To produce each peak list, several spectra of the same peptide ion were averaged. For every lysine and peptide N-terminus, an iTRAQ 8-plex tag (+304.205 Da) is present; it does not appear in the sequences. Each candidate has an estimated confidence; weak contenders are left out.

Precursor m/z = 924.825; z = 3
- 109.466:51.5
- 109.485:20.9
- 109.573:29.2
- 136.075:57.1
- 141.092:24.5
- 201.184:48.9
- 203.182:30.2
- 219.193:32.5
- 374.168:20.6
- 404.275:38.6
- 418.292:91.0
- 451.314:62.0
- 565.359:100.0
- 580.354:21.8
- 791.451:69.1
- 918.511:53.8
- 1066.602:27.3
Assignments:
  451.314 y(1)
  580.354 y(2)
  418.292 b(1)
  565.359 b(2)
  791.451 b(4)
  374.168 FPE internal
  136.075 imm. Y
Leading candidate: IFPEFQATYSELFDSLEK
Estimated confidence: 0.90
Modifications: only the fixed ones
Elemental formula: C116[13C]14H194N26[15N]2O38
Monoisotopic mass: 2771.4519 Da
Matched intensity: 54%
Cleavages seen: 5 of 17
Protein match: Allene oxide synthase, chloroplastic (CYP74A, Q96242)

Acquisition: Species: Arabidopsis thaliana. The method of fragmentation was HCD.